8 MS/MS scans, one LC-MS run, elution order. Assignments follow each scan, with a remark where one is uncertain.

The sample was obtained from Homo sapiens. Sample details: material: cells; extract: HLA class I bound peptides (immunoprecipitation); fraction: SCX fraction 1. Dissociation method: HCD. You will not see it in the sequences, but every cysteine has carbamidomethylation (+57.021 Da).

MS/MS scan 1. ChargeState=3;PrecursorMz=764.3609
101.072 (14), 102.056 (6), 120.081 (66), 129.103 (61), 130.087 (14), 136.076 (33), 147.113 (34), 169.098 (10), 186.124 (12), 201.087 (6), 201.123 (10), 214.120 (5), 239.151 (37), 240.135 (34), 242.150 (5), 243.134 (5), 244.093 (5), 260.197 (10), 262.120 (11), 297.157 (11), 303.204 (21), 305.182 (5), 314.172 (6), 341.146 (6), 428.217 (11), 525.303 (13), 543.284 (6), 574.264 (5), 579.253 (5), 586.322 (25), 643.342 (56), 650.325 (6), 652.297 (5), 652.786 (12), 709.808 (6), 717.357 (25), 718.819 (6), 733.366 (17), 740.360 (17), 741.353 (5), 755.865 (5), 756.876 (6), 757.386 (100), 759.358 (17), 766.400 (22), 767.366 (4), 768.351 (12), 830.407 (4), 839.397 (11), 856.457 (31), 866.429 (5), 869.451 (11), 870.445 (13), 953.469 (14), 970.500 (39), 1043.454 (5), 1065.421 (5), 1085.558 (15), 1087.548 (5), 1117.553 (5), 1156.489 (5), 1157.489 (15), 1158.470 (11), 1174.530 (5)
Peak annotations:
147.113: y1 +K
303.204: y3 +GV
586.322: y6 +PGE
643.342: y7 +G
757.386: y8 +N
856.457: y9 +V
970.500: y10 +N
129.103: y1-H2O
130.087: y1-NH3
740.360: y8-NH3
953.469: y10-NH3
239.151: b2-H2O
240.135: b2-NH3
169.098: b3-NH3(2+)
650.325: b6-NH3
1043.454: b9-NH3
1157.489: b10-NH3
579.253: b10-NH3(2+)
652.297: b11-H2O(2+)
652.786: b11-NH3(2+)
709.808: b12-NH3(2+)
101.072: a1
186.124: int. NV-CO
214.120: int. NV
244.093: int. GEG
262.120: int. NF
297.157: int. PAQ
341.146: int. GPGE
574.264: int. PAQNY
102.056: imm E
120.081: imm F
136.076: imm Y
Shortlist:
1) QKPAQNYDDNFNVNGPGEGVK | probable
Protein's organism: Homo sapiens; Order taken from the database: Q1-F11, P16-E18, G19-V20

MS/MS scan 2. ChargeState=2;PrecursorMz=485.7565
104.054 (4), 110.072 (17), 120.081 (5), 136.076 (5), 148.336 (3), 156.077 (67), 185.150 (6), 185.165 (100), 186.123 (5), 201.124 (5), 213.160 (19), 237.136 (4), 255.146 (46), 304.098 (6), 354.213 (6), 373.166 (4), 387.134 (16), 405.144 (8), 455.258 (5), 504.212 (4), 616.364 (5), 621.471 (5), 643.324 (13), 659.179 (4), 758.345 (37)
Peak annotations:
156.077: y1 +H
255.146: y2 +V
354.213: y3 +V
455.258: y4 +T
643.324: y6 +GM
758.345: y7 +D
213.160: b2 +VI
237.136: y2-H2O
185.165: a2
201.124: int. TV
304.098: int. DGM
405.144: int. DGMT
104.054: imm M
110.072: imm H
Shortlist:
1) VIDGMTVVH | confident
Protein's organism: Homo sapiens; Order taken from the database: V1-I2, G4-M5

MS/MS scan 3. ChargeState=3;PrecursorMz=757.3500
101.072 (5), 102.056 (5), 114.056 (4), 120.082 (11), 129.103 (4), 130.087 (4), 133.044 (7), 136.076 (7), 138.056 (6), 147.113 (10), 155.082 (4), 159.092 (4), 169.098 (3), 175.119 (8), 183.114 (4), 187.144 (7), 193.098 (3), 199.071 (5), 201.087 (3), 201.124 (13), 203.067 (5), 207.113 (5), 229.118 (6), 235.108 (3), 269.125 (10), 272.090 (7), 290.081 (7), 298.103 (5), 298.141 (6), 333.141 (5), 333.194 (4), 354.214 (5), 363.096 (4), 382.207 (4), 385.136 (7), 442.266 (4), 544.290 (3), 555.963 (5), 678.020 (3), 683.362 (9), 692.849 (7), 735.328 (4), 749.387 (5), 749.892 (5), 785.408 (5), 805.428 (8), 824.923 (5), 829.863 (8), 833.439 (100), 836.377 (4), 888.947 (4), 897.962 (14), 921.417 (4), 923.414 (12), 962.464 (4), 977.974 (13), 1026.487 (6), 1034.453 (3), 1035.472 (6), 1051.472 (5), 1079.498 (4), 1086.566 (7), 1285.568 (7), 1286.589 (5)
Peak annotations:
175.119: y1 +R
692.849: y12(2+)
749.387: y13(2+) +L
833.439: y15(2+) +PA
897.962: y16(2+) +E
977.974: y17(2+) +C
114.056: b1 +[Acetyl]-A
201.087: b2 +S
824.923: y15-NH3(2+)
888.947: y16-H2O(2+)
1026.487: y18-H2O(2+)
298.103: b3-H2O
298.141: int. EPA
363.096: int. SDC
101.072: imm Q
102.056: imm E
133.044: imm C(cam)
749.892: y13(2+) M+1
Shortlist:
1) [Acetyl]-ASDCEPALNQAEGRNPTLER | probable
Protein's organism: Homo sapiens; Order taken from the database: P6-A7, N9-E19

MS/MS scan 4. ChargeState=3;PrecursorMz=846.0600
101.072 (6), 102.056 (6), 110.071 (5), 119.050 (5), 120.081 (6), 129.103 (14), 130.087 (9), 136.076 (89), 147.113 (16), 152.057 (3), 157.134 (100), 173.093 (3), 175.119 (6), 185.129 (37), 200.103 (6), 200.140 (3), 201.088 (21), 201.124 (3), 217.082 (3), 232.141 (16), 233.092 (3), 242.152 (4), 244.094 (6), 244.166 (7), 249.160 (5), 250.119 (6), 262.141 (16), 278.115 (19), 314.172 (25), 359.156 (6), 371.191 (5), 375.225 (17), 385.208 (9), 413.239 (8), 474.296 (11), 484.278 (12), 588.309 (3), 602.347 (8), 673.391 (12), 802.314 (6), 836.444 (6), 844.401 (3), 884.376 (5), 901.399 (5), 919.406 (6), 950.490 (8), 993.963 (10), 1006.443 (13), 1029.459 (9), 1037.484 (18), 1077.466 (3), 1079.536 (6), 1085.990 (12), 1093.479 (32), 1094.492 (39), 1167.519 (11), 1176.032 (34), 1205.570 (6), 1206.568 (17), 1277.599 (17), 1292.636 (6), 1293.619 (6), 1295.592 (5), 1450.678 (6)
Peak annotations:
147.113: y1 +K
262.141: y2 +D
375.225: y3 +L
474.296: y4 +V
602.347: y5 +Q
673.391: y6 +A
836.444: y7 +Y
950.490: y8 +N
1079.536: y9 +E
1450.678: y12 +QNE
993.963: y17(2+)
1037.484: y18(2+) +S
1094.492: y19(2+) +N
1176.032: y20(2+) +Y
185.129: b2 +AI
129.103: y1-H2O
130.087: y1-NH3
1085.990: y19-NH3(2+)
1167.519: y20-NH3(2+)
157.134: a2
200.103: int. AQ
244.094: int. QD
250.119: int. YN-CO
278.115: int. YN
101.072: imm Q
102.056: imm E
110.071: imm H
136.076: imm Y
Shortlist:
1) AIYNSGQDHVQNEENYAQVLDK picked at isotope +1 | probable
Protein's organism: Homo sapiens; Order taken from the database: A1-I2, G6-V10, Q11-E13

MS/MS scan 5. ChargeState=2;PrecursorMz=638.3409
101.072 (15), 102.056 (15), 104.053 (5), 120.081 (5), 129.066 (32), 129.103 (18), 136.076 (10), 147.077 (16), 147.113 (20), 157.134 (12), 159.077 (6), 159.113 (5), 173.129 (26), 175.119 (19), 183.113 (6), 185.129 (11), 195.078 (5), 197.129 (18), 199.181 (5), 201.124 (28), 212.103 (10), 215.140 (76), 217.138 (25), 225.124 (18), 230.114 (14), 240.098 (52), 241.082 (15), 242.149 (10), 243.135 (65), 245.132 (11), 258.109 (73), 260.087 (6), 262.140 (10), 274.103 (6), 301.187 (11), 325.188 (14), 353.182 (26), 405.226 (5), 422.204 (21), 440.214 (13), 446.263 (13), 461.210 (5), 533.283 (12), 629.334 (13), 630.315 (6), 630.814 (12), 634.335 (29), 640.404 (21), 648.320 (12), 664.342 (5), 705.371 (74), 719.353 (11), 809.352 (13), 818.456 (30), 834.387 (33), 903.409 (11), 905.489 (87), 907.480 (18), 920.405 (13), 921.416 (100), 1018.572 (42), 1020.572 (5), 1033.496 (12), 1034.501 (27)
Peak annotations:
175.119: y1 +R
405.226: y3 +MV
533.283: y4 +Q
634.335: y5 +T
705.371: y6 +A
818.456: y7 +L
905.489: y8 +S
1018.572: y9 +I
258.109: b2 +Q[Deamidated]Q
240.098: b2-H2O
241.082: b2-NH3
440.214: b4-H2O
102.056: a1
230.114: a2
629.334: precursor-H2O(2+)
101.072: imm Q
104.053: imm M
Shortlist:
1) Q[Deamidated]QISLATQMVR | likely
2) QQ[Deamidated]ISLATQMVR | unlikely
Protein's organism: Homo sapiens

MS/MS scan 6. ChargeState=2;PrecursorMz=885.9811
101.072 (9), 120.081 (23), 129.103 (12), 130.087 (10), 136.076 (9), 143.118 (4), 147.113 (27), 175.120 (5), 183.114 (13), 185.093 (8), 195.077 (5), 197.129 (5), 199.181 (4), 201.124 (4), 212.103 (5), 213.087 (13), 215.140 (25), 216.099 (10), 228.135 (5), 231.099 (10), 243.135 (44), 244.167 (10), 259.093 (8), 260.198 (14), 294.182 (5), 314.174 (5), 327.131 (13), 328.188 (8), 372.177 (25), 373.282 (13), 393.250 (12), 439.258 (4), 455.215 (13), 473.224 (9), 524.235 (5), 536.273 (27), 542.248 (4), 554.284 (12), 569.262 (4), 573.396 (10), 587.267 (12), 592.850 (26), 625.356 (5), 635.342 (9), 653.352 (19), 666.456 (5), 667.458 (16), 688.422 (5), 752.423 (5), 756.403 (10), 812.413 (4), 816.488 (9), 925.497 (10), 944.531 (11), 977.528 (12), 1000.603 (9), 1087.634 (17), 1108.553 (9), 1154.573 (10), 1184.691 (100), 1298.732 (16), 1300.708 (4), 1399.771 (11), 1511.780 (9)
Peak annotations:
147.113: y1 +K
260.198: y2 +I
373.282: y3 +I
573.396: y5 +TV
688.422: y6 +D
816.488: y7 +Q
1000.603: y9 +LA
1087.634: y10 +S
1184.691: y11 +P
592.850: y11(2+)
1298.732: y12 +N
1399.771: y13 +T
243.135: b2 +IE
372.177: b3 +E
473.224: b4 +T
587.267: b5 +N
1511.780: b14
129.103: y1-H2O
130.087: y1-NH3
756.403: y14-NH3(2+)
455.215: b4-H2O
569.262: b5-H2O
215.140: a2
183.114: int. SL-H2O
185.093: int. PS
201.124: int. SL
212.103: int. NP
213.087: int. ET-H2O
216.099: int. TN
231.099: int. ET
259.093: int. EE
101.072: imm Q
Shortlist:
1) IEETNPSLAQDTVIIK | confident
Protein's organism: Homo sapiens; Order taken from the database: I1-E2, L8-A9, T12-V13

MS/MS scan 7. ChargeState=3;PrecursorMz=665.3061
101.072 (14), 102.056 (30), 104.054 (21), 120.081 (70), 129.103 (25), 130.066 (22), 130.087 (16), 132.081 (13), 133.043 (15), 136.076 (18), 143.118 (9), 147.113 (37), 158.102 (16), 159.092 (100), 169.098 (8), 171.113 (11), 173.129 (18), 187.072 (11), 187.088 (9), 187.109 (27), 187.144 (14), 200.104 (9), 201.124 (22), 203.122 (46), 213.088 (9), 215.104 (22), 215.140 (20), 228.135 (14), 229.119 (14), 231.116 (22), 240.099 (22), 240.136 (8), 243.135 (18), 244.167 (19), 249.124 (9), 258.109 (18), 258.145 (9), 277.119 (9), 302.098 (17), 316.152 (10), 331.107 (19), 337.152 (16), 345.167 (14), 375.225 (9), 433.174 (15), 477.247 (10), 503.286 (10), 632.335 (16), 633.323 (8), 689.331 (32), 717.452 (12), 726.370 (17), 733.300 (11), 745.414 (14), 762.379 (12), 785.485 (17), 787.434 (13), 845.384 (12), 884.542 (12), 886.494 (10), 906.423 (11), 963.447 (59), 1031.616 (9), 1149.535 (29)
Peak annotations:
147.113: y1 +K
375.225: y3 +VE
906.423: y7
963.447: y8 +G
1149.535: y9 +W
231.116: b2 +MV
433.174: b4 +SD
845.384: b8
129.103: y1-H2O
130.087: y1-NH3
258.145: y2-H2O
130.066: y2-NH3(2+)
203.122: a2
316.152: int. SDI
102.056: imm E
104.054: imm M
133.043: imm C(cam)
159.092: imm W
Shortlist:
1) MVSDINNAWGCLEQ[Deamidated]VEK | probable
Protein's organism: Homo sapiens; Order taken from the database: M1-V2, S3-D4, I5-A8, C11-Q14, V15-E16

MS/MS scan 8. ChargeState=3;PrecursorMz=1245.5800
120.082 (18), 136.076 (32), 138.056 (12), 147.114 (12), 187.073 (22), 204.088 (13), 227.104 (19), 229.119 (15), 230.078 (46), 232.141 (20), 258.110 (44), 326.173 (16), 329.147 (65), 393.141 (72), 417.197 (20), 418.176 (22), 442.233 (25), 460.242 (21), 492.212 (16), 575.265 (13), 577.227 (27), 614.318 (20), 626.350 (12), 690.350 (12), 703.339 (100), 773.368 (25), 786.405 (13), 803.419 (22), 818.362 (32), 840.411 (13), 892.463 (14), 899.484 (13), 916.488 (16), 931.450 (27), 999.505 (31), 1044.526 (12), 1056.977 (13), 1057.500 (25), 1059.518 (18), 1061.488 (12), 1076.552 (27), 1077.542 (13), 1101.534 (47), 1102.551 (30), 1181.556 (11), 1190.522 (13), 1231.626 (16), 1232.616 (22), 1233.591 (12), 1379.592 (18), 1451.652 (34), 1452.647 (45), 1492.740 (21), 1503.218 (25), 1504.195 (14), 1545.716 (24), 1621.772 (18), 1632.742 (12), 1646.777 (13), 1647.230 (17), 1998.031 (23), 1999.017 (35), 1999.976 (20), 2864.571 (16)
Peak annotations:
232.141: y2 +GR
703.339: y7
818.362: y8 +D
931.450: y9 +L
1044.526: y10 +L
1101.534: y11 +G
1232.616: y12 +M
1545.716: y15 +PES
773.368: y15(2+)
1632.742: y16 +S
1056.977: y20(2+)
1646.777: y31(2+)
187.073: b2 +DA
258.110: b3 +A
329.147: b4 +A
442.233: b5 +I
1621.772: b16
326.173: int. LDP
136.076: imm Y
Shortlist:
1) DAAAICQPSAGVHIVMPGYYSPESMGLLDPATSDGR picked at isotope +1 | probable
Protein's organism: Homo sapiens; Order taken from the database: D1-A2, C6-M16, P17-Y20, P22-S24, P30-D34, G35-R36